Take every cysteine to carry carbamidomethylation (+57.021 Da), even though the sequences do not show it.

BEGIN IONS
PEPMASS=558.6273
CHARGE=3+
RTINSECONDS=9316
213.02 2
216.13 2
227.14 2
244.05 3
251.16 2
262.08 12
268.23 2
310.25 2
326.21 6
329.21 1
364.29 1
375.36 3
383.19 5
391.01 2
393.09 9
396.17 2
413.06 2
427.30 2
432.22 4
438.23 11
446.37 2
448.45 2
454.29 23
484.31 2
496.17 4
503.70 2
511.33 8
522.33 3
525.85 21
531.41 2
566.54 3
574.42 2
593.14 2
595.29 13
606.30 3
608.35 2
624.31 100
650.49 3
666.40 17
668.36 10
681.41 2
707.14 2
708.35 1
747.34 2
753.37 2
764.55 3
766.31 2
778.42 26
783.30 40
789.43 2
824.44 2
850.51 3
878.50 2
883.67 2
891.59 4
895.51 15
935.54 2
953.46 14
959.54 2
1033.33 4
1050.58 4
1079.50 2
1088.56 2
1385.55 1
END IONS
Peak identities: y2 +DK at 262.08, y3 +M at 393.09, y5 +QF at 668.36, y6 +D at 783.30, y8 +GL at 953.46, y9 +P at 1050.58, y9²⁺ at 525.85, b4 at 396.17, b5 +D at 511.33, b6 +I at 624.31, b8 +PG at 778.42, b9 +L at 891.59, b13²⁺ at 707.14, b14²⁺ +D at 764.55, y2-H2O at 244.05, y4-H2O at 522.33, b6-H2O at 606.30
Peptide: GLKPDIPGLDQFMDK
Estimated probability: 99%
PTMs: none; Chemical formula: C75H120N18O23S; Monoisotopic mass: 1672.8494 Da; Explained intensity: 60%; Backbone bonds with an ion: 10 of 14; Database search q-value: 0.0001; Order not fixed by the main ion series: G1-P4, Q11-F12

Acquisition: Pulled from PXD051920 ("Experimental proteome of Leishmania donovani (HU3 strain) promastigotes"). Source organism: Leishmania donovani. Sample conditions: strain: HU3; material: promastigote cells; time: mid-logarithmic growth phase; medium: RPMI with 10% fetal bovine serum and hemin. Proteolytic enzyme: trypsin. The data come from LTQ Orbitrap Velos. Expect fragment mass errors of up to 0.5 m/z.